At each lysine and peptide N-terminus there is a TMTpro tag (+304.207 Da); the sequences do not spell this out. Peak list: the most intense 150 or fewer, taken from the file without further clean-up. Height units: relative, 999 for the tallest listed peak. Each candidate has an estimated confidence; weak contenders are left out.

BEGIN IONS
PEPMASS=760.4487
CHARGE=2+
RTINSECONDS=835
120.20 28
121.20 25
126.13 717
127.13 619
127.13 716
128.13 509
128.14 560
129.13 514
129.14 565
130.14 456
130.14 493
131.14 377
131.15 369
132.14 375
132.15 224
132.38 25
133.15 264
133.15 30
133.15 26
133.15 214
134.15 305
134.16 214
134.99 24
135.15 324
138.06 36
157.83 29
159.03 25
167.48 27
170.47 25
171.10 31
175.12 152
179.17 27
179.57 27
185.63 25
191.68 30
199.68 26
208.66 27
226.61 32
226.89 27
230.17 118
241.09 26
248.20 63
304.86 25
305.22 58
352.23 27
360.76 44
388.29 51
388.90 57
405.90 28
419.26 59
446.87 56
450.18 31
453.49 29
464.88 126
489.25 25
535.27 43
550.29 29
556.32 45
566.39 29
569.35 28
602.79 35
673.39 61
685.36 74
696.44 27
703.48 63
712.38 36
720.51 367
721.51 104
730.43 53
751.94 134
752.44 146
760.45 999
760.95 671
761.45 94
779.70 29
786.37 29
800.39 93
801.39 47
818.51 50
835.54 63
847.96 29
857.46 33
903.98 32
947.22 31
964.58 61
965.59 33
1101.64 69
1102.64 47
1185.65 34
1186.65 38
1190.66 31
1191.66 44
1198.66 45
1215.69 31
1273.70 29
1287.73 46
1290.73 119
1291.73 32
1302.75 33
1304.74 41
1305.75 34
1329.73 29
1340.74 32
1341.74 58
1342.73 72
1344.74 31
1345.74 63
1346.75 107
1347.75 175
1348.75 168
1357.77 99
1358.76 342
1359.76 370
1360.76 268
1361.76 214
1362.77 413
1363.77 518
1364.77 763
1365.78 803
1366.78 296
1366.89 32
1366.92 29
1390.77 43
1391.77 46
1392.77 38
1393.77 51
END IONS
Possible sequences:
#1 NHEDKIR | probable, 95%
Modifications: only the fixed ones
Theoretical neutral mass: 1518.8764 Da
Precursor error: +4.3 ppm
Matched intensity: 61%
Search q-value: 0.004
Source protein: EH domain-containing protein 1 (Ehd1, Q9WVK4)
Protein positions: 209-215
Assigned peaks:
ion	m/z
reporter ion	126.13
reporter ion	127.13
reporter ion	127.13
reporter ion	128.13
reporter ion	128.14
reporter ion	129.13
reporter ion	129.14
reporter ion	130.14
reporter ion	130.14
reporter ion	131.14
reporter ion	131.15
reporter ion	132.14
reporter ion	132.15
reporter ion	133.15
reporter ion	133.15
reporter ion	133.15
reporter ion	133.15
reporter ion	134.15
reporter ion	134.16
reporter ion	135.15
y1	175.12
tag ion	305.22
b1	419.26
b2	556.32
b6^2	673.39
b3	685.36
y3-NH3	703.48
y3	720.51
y3 iso1	721.51
prec-NH3^2	751.94
prec-NH3^2 iso1	752.44
prec^2	760.45
prec^2 iso1	760.95
prec^2 iso2	761.45
b4	800.39
b4 iso1	801.39
y4-NH3	818.51
y4	835.54
y5	964.58
y5 iso1	965.59
y6	1101.64
y6 iso1	1102.64

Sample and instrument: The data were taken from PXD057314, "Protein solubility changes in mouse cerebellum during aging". Organism of origin: Mus musculus. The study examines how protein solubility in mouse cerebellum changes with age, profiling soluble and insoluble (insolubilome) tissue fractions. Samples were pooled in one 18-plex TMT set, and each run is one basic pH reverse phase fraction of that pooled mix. Experimental condition: run type: fraction series; material: cerebellum; fraction: 64. The enzyme used for digestion was trypsin. The mass spectrometer used was Orbitrap Exploris 480, with HCD as the fragmentation method.